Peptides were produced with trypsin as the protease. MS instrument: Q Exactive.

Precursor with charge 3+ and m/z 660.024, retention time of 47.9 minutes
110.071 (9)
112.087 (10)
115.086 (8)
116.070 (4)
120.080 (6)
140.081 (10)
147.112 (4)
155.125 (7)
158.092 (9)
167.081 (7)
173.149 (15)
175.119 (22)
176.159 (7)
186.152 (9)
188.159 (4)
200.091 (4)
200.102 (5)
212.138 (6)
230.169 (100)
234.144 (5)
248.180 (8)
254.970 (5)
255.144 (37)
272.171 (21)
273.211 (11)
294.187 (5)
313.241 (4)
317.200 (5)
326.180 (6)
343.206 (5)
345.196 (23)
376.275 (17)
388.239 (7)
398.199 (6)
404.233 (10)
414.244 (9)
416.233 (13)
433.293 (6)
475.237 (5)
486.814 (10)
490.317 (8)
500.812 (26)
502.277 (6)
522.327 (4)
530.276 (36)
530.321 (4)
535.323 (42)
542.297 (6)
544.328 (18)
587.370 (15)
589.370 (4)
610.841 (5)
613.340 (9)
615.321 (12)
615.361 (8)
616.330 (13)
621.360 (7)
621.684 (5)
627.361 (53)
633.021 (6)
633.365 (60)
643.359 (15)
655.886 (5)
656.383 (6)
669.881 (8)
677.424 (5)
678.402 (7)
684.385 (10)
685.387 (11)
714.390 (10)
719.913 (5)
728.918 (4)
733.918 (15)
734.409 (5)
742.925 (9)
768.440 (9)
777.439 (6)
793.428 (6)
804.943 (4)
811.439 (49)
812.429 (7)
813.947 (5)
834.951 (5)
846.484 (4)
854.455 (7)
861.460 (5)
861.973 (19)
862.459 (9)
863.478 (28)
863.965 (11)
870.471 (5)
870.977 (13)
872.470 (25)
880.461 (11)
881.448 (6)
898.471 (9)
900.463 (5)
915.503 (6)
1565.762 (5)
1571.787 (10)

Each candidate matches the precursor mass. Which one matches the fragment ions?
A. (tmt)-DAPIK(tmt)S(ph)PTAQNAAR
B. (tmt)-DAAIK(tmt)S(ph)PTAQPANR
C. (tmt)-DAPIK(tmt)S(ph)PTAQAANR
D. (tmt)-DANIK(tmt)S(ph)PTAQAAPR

D, (tmt)-DANIK(tmt)S(ph)PTAQAAPR.

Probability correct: 99%
Peak labels: [(112.087, "immonium R-17"), (158.092, "y1-17"), (175.119, "y1"), (230.169, "cleaved tag"), (255.144, "y2-17"), (272.171, "y2"), (317.200, "a1"), (326.180, "y3-17"), (343.206, "y3"), (345.196, "b1"), (388.239, "a2"), (398.199, "int(PTAQ)"), (414.244, "y4"), (416.233, "b2"), (500.812, "b5(2+)"), (502.277, "a3"), (530.276, "b3"), (535.323, "b6-98(2+)"), (542.297, "y5"), (613.340, "y6"), (615.361, "a4"), (627.361, "precursor-98(3+)"), (643.359, "b4"), (714.390, "y7"), (733.918, "b10-98(2+)"), (768.440, "y13-98(2+)"), (793.428, "y8-18"), (811.439, "y8"), (880.461, "y9-98")]